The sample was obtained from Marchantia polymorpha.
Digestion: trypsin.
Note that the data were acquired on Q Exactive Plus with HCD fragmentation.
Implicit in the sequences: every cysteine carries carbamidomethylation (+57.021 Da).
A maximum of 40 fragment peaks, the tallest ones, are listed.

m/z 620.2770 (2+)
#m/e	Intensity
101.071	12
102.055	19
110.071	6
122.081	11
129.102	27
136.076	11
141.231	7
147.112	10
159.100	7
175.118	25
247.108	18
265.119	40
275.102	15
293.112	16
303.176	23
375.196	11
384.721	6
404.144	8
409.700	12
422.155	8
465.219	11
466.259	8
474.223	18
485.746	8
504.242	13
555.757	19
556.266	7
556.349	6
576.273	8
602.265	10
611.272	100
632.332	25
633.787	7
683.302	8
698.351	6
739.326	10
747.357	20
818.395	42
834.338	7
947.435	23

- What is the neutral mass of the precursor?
  Mass (neutral) 1238.539 Da, computed as (m/z − 1.00728) × 2.

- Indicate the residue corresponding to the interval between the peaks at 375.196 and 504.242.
  Taking the difference yields 129.046, in agreement with glutamate (E), residue mass 129.043.

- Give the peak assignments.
  m/z 175.12: y1+
m/z 375.20: y3+
m/z 504.24: y4+
m/z 632.33: y5+
m/z 747.36: y6+
m/z 818.40: y7+
m/z 409.70: y7++
m/z 947.44: y8+
m/z 474.22: y8++
m/z 555.76: y9++
m/z 293.11: b2+
m/z 422.16: b3+
m/z 465.22: y8-H2O++
m/z 275.10: b2-H2O+
m/z 404.14: b3-H2O+
m/z 102.06: a1+
m/z 265.12: a2+
m/z 611.27: p-H2O++
m/z 136.08: imm(Y)

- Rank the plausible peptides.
  * EYEADKEAER (0.99)

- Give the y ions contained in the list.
  y1, y3, y4, y5, y6, y7, y8 and y9.

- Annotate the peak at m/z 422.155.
  m/z 422.155 is identified as b3+, representing the first 3 residues (EYE), charge 1+.

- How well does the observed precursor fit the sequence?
  Since the calculated m/z is 620.2780, the error works out to -1.7 ppm.